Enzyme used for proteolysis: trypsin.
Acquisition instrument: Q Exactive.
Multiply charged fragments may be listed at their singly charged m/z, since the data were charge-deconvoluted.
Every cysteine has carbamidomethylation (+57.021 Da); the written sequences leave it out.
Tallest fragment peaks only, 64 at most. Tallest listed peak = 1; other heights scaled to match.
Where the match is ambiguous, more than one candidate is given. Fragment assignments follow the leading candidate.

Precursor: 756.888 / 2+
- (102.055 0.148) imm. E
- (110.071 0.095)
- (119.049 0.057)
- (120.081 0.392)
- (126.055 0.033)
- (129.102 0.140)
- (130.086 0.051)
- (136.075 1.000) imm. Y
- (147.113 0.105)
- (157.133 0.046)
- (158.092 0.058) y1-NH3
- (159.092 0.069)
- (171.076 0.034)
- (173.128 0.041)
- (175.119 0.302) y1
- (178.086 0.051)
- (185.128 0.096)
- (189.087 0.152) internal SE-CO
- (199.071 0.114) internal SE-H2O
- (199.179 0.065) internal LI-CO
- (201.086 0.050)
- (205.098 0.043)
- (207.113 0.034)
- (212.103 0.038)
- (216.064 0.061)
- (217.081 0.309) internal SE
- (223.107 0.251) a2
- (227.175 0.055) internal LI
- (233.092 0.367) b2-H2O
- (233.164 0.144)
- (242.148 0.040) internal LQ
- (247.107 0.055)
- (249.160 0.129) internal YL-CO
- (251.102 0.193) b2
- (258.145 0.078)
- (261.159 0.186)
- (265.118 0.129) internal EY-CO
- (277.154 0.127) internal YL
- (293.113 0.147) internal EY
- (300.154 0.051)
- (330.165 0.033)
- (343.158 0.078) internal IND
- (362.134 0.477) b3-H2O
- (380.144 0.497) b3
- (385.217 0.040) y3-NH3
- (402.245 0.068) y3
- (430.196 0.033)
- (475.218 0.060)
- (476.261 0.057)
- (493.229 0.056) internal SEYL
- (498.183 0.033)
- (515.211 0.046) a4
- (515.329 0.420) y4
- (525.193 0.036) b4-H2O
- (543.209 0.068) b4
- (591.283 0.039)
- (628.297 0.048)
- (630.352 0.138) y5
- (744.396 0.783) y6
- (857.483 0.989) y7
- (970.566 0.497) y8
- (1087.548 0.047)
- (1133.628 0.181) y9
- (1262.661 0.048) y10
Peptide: YSEYLINDLQVR
Estimated probability: 0.99
Could also be: none found
Mods: none; Molecular formula: C68H105N17O22; Theoretical neutral mass: 1511.7620 Da; Matched intensity: 78%; Residues whose order the peaks leave open: Y1-S2, Q10-V11